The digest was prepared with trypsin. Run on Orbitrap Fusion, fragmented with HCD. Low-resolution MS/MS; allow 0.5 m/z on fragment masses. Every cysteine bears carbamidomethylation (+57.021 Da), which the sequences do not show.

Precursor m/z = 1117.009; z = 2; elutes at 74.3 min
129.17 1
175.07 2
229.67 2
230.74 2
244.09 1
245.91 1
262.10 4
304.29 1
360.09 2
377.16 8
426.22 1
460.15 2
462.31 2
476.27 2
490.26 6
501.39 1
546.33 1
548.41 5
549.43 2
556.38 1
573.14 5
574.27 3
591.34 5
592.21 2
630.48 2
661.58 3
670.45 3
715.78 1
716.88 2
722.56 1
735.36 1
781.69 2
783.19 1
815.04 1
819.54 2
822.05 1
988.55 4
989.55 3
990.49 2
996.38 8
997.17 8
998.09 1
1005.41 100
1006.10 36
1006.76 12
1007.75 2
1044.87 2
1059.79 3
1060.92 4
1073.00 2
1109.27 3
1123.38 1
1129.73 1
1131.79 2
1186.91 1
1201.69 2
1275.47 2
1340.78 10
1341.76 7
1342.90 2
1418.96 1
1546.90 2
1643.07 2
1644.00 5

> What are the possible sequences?
M(ox)NDLTPDASAAAAPDDLPFER
Chance of being right: 99%

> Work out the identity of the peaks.
b(3) (377.16) | b(4) (490.26) | b(5) (591.34) | y(4) (548.41) | y(8) (988.55) | b(2) (262.10) | y(9) (1059.79) | y(5) (661.58) | y(8) M+1 (989.55) | b(6)-H2O (670.45) | y(11) (1201.69) | b(3)-NH3 (360.09) | b(5) M+1 (592.21) | y(4) M+1 (549.43) | y(2) (304.29)

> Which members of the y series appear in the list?
y2, y4, y5, y8, y9 and y11.